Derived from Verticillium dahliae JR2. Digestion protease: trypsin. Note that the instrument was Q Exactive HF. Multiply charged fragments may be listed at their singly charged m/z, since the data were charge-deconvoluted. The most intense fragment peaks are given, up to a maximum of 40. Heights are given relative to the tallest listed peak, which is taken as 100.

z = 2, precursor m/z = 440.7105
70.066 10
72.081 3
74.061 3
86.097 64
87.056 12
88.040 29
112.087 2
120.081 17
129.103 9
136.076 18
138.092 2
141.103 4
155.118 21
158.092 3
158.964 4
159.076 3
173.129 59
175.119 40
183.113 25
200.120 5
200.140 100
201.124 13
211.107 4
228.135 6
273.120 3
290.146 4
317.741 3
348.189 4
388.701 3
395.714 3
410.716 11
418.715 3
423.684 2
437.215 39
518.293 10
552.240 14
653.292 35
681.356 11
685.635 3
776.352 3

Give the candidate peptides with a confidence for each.
NLTDFDR (0.99)

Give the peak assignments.
y1+ 175.119 | y2+ 290.146 | y3+ 437.215 | y4+ 552.240 | y5+ 653.292 | b2+ 228.135 | y1-NH3+ 158.092 | y2-NH3+ 273.120 | b2-NH3+ 211.107 | a1+ 87.056 | a2+ 200.140 | imm T 74.061 | imm L/I 86.097 | imm D 88.040 | imm R-NH3 112.087 | imm F 120.081

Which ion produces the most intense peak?
m/z: 200.140 | Ion: a2+ | Description: the first 2 residues (NL), charge 1+, minus CO